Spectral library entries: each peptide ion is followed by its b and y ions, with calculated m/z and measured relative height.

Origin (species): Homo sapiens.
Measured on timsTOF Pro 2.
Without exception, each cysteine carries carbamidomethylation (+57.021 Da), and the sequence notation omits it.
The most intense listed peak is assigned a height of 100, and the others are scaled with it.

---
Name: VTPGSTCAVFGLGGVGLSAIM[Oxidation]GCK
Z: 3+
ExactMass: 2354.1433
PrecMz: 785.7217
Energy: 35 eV
ions:
  - [1460.720, 9, "b16"]
  - [1304.630, 16, "b14"]
  - [1190.587, 32, "b12"]
  - [1165.570, 37, "y12"]
  - [1108.549, 39, "y11"]
  - [1078.021, 51, "y22 2+"]
  - [1077.503, 13, "b11"]
  - [1051.527, 33, "y10"]
  - [1020.482, 44, "b10"]
  - [952.459, 37, "y9"]
  - [895.438, 39, "y8"]
  - [873.413, 43, "b9"]
  - [782.354, 67, "y7"]
  - [774.345, 43, "b8"]
  - [741.876, 43, "y15 2+"]
  - [703.308, 22, "b7"]
  - [695.321, 32, "y6"]
  - [624.284, 47, "y5"]
  - [554.778, 67, "y11 2+"]
  - [526.267, 100, "y10 2+"]
  - [511.200, 36, "y4"]
  - [364.165, 37, "y3"]

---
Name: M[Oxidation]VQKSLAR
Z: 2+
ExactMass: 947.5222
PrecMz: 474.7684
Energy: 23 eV
ions:
  - [801.494, 12, "y7"]
  - [774.418, 17, "b7"]
  - [703.381, 14, "b6"]
  - [702.426, 100, "y6"]
  - [590.297, 12, "b5"]
  - [574.367, 69, "y5"]
  - [446.272, 43, "y4"]
  - [375.170, 44, "b3"]
  - [359.240, 25, "y3"]
  - [247.111, 12, "b2"]

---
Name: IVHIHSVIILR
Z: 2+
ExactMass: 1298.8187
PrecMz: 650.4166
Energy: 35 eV
ions:
  - [1186.742, 42, "y10"]
  - [1125.714, 28, "b10"]
  - [1087.673, 17, "y9"]
  - [1012.630, 25, "b9"]
  - [950.615, 46, "y8"]
  - [899.546, 29, "b8"]
  - [837.531, 75, "y7"]
  - [786.462, 47, "b7"]
  - [700.472, 100, "y6"]
  - [687.394, 21, "b6"]
  - [613.440, 43, "y5"]
  - [600.362, 48, "b5"]
  - [514.371, 24, "y4"]
  - [463.303, 35, "b4"]
  - [401.287, 35, "y3"]
  - [350.219, 88, "b3"]
  - [288.203, 42, "y2"]
  - [213.160, 62, "b2"]

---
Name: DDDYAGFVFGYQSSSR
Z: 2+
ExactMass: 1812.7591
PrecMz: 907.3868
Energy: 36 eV
ions:
  - [1639.655, 6, "b15"]
  - [1250.500, 63, "b11"]
  - [1234.585, 29, "y11"]
  - [1087.437, 22, "b10"]
  - [1030.415, 45, "b9"]
  - [931.427, 36, "y8"]
  - [883.347, 60, "b8"]
  - [784.358, 32, "y7"]
  - [784.278, 63, "b7"]
  - [727.337, 67, "y6"]
  - [580.189, 40, "b5"]
  - [564.274, 85, "y5"]
  - [509.151, 100, "b4"]
  - [436.215, 100, "y4"]